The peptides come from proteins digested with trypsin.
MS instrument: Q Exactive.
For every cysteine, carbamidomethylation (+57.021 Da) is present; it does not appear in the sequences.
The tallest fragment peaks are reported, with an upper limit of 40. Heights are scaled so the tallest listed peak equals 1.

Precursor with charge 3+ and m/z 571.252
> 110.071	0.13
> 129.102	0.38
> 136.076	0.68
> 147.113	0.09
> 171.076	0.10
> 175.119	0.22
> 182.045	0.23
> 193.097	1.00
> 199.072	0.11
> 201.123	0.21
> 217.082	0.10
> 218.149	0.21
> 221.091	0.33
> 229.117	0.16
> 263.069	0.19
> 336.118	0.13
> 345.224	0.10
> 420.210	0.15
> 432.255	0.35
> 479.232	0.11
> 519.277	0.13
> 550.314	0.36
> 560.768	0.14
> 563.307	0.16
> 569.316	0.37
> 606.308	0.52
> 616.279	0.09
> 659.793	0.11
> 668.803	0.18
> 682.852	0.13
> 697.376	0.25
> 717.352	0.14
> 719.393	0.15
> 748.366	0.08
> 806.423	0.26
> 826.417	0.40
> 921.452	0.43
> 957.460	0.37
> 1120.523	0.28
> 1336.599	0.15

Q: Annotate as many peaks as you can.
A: 175.12 y1; 345.22 y3; 432.26 y4; 569.32 y5; 697.38 y6; 826.42 y7; 957.46 y8; 479.23 y8^2+; 1120.52 y9; 560.77 y9^2+; 1336.60 y11; 668.80 y11^2+; 229.12 b2; 616.28 y10-H2O^2+; 659.79 y11-H2O^2+; 201.12 a2; 199.07 int(SE-H2O); 217.08 int(SE); 263.07 int(DM(ox)); 110.07 immonium H; 136.08 immonium Y

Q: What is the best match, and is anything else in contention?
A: IDM(ox)SEYMEQHSVAR
Confidence: confident
Other possibilities: n/a

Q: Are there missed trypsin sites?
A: No site was missed.

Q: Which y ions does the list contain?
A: y1, y3, y4, y5, y6, y7, y8, y9 and y11.

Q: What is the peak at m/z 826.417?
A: It is y7 at m/z 826.417: the last 7 residues (EQHSVAR), charge 1+.